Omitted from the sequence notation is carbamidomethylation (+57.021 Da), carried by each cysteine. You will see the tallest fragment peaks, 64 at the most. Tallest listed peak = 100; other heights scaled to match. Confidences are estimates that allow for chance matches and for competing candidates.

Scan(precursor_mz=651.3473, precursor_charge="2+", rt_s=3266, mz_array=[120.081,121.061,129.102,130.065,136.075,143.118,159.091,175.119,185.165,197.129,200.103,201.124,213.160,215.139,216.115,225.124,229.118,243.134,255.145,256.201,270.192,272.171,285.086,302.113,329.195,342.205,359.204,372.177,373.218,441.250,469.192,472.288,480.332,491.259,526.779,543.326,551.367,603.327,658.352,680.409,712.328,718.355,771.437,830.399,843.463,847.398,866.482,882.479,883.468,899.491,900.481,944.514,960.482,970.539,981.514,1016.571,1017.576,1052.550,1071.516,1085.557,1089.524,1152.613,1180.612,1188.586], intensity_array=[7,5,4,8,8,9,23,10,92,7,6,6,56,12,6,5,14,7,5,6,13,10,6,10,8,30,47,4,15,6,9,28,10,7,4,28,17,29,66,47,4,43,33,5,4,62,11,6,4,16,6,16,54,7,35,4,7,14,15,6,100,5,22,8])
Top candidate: LVELEDMLPSR
Match confidence: 90%
Precursor mass error: +8.0 ppm; Share of listed intensity explained: 53%; Backbone bonds with an ion: 9 of 10; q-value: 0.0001; Observed mass: 1300.680 Da; Order taken from the database: P9-S10
Annotated peaks: 1089.524 -> y9 | 185.165 -> a2 | 847.398 -> y7 | 213.160 -> b2 | 960.482 -> y8 | 359.204 -> y3 | 718.355 -> y6 | 342.205 -> b3 | 603.327 -> y5 | 472.288 -> y4 | 1071.516 -> y9-H2O | 229.118 -> internal-VE | 215.139 -> internal-EL-CO | 175.119 -> y1 | 1188.586 -> y10 | 243.134 -> internal-EL | 201.124 -> internal-VE-CO | 830.399 -> b7 | 225.124 -> internal-EL-H2O | 372.177 -> internal-ELE
Probable co-eluting peptide: RIPLAEWDAQIDAVTPR, 3+, precursor 651.02. Ions: 270.192 -> b2 | 272.171 -> y2 | 373.218 -> y3 | 480.332 -> b4 | 543.326 -> y5 | 551.367 -> b5 | 658.352 -> y6 | 680.409 -> b6 | 771.437 -> y7 | 899.491 -> y8 | 981.514 -> b8 | 1052.550 -> b9 | 1085.557 -> y10 | 1180.612 -> b10

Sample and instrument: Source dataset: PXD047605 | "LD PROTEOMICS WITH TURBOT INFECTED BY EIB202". Sample species: Scophthalmus maximus. Experimental condition: material: liver lipid droplets; time: 48 hours post-injection; treatment: PBS injection (control). The proteins underwent trypsin digestion. Acquisition details: instrument Q Exactive HF, fragmentation HCD.